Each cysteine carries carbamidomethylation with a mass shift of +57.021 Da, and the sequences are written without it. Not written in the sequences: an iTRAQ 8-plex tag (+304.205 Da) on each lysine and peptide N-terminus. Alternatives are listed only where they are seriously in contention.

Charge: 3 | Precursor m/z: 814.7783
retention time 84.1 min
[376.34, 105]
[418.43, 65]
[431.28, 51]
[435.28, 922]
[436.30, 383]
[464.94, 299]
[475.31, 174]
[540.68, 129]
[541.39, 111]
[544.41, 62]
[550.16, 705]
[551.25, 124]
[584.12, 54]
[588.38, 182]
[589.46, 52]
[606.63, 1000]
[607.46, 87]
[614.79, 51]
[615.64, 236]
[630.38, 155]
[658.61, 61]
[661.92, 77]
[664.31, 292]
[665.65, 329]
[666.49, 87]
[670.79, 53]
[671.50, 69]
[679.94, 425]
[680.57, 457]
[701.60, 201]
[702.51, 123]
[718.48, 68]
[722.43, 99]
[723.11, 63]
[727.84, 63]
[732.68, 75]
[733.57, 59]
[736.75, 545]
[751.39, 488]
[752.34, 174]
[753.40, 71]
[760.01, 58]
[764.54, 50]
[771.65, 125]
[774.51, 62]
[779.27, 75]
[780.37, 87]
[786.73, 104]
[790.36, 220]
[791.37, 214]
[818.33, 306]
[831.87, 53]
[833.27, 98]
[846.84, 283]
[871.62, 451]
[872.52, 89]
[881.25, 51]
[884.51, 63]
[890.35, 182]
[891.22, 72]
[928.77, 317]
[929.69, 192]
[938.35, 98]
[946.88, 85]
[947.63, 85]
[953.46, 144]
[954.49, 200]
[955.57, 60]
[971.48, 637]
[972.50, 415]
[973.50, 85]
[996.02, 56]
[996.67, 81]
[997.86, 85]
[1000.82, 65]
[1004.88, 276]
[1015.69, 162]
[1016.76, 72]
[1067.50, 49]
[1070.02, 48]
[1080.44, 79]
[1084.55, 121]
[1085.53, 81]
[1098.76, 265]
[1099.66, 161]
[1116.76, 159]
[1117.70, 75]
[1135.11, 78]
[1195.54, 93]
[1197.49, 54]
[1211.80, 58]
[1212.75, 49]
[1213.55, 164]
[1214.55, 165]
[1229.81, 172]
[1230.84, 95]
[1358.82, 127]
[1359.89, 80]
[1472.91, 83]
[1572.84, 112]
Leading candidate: AVLLNLSTIELYGSNDPYR
Estimated probability: 0.99
PTMs: only the fixed ones
Chemical formula: C103[13C]7H176N27[15N]O34
Monoisotopic mass: 2441.3109 Da
Precursor error: +0.9 ppm
Matched intensity: 67%
Backbone bonds with an ion: 15 of 18
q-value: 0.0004
Protein: Syntaxin-binding protein 5 (Stxbp5, Q9WU70)
Residues: 662-680
Measured neutral mass: 2441.313 Da
Marked peaks:
- y(3) +PYR, 435.28
- y(4) +D, 550.16
- y(5) +N, 664.31
- y(6) +S, 751.39
- y(8) +YG, 971.48
- y(9) +L, 1084.55
- y(10) +E, 1213.55
- y(15)²⁺, 871.62
- b(1) +A, 376.34
- b(2) +V, 475.31
- b(3) +L, 588.38
- b(4) +L, 701.60
- b(6) +NL, 928.77
- b(7) +S, 1015.69
- b(8) +T, 1116.76
- b(9) +I, 1229.81
- b(9)²⁺, 615.64
- b(10) +E, 1358.82
- b(10)²⁺, 679.94
- b(11)²⁺ +L, 736.75
- b(12)²⁺ +Y, 818.33
- b(13)²⁺ +G, 846.84
- b(14)²⁺ +S, 890.35
- b(16)²⁺ +ND, 1004.88
- y(7)-H2O, 790.36
- y(8)-H2O, 953.46
- y(8)-NH3, 954.49
- y(9)-NH3, 1067.50
- y(10)-H2O, 1195.54
- b(8)-H2O, 1098.76
- b(9)-H2O, 1211.80
- b(9)-H2O²⁺, 606.63
- b(14)-H2O²⁺, 881.25
- y(4) iso1, 551.25
- b(3) iso1, 589.46
- y(6) iso1, 752.34
- b(6) iso1, 929.69
- y(8)-NH3 iso1, 955.57
- y(8) iso1, 972.50
- b(7) iso1, 1016.76
- y(9) iso1, 1085.53
- b(8)-H2O iso1, 1099.66
- b(8) iso1, 1117.70
- b(9) iso1, 1230.84
- b(10) iso1, 1359.89

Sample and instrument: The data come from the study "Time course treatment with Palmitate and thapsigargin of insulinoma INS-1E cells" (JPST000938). Taxonomy: Rattus rattus. The sample: material: INS-1E insulinoma cells; strain: INS-1E. Peptides were generated by digestion with trypsin. The fragmentation method was CID, and the measurements were made on LTQ Orbitrap Velos. Fragment masses are of low resolution, good to about 0.5 m/z.